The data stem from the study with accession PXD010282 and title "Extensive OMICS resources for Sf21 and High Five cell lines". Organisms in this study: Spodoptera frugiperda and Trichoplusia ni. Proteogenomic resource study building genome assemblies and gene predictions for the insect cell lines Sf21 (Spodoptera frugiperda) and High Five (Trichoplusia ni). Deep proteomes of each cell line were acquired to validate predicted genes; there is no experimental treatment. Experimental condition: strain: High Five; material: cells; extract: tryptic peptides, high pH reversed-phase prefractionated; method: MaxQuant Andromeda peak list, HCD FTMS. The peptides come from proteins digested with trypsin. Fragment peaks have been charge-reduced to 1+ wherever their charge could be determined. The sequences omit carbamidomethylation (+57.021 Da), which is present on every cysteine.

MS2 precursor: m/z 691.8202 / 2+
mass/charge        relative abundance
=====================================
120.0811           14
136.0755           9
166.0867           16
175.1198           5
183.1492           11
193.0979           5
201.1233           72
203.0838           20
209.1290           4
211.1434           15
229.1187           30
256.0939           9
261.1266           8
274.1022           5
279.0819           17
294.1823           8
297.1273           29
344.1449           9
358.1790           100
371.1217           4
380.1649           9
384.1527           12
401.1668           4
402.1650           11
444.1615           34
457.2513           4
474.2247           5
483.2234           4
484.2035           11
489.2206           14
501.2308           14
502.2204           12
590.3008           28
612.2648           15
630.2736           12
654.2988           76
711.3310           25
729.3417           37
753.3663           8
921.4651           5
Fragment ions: {"166.0867": "y1 +F", "297.1273": "y2 +M", "444.1615": "y3 +M[Oxidation]", "654.2988": "y5 +PI", "753.3663": "y6 +V", "229.1187": "b2 +DI", "344.1449": "b3 +D", "401.1668": "b4 +G", "630.2736": "b6 +TQ", "729.3417": "b7 +V", "380.1649": "y3-CH4SO", "590.3008": "y5-CH4SO", "484.2035": "b5-H2O", "612.2648": "b6-H2O", "711.3310": "b7-H2O", "921.4651": "b9-H2O", "201.1233": "a2", "183.1492": "int. PI-CO", "211.1434": "int. PI", "256.0939": "int. DGT-H2O", "261.1266": "int. IM[Oxidation]", "274.1022": "int. DGT", "279.0819": "int. M[Oxidation]M", "358.1790": "int. PIM[Oxidation]", "402.1650": "int. DGTQ", "457.2513": "int. VPIM[Oxidation]", "489.2206": "int. PIM[Oxidation]M", "120.0811": "imm. F"}
Possible identities:
* DIDGTQVPIM[Oxidation]MF	near certain
Chemical formula: C60H95N13O20S2
Calculated monoisotopic mass: 1381.6258 Da
Precursor mass error: +0.1 ppm
Share of listed intensity explained: 86%
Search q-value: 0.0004
Precursor neutral mass: 1381.626 Da
Peptide ends: one end was not made by the enzyme
Residues the ladder does not order: D1-I2, T5-Q6, P8-I9